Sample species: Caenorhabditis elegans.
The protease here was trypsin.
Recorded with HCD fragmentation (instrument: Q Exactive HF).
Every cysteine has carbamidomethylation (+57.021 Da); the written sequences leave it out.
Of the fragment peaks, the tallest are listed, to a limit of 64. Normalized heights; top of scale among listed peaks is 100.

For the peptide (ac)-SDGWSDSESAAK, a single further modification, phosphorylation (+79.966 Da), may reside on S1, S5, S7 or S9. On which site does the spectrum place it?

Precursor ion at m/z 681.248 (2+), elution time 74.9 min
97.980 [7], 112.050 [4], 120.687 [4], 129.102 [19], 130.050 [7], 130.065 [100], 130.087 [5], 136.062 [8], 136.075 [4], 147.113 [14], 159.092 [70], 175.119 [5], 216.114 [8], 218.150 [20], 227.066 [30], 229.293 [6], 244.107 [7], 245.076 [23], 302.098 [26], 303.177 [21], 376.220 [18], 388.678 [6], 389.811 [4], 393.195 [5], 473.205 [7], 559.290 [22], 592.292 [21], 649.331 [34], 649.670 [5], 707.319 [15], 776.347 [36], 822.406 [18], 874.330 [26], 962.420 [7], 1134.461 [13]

There is a fit between y6 at 592.292 and y7 at 707.319 and S5, and none between y6 at 592.292 and y7 at 707.319 and S7. b1 at 130.050, b2 at 245.076 and b3 at 302.098 can be explained by S5 but not by S1. Modification at S5 explains y4 at 376.220, y6 at 592.292 and y7 at 707.319; modification at S9 does not. S5 is the modified position, so the peptide reads (ac)-SDGWS(ph)DSESAAK.

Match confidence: 99%
Peak assignments:
ion	m/z
y1-18	129.102
b1	130.050
y1-17	130.087
y1	147.113
Imm-W	159.092
int(GW-28)	216.114
y2	218.150
b2-18	227.066
int(GW)	244.107
b2	245.076
b3	302.098
y4	376.220
y8-98(2+)	388.678
y6	592.292
y7	707.319
y8-98	776.347
y9-98	962.420
y11-98	1134.461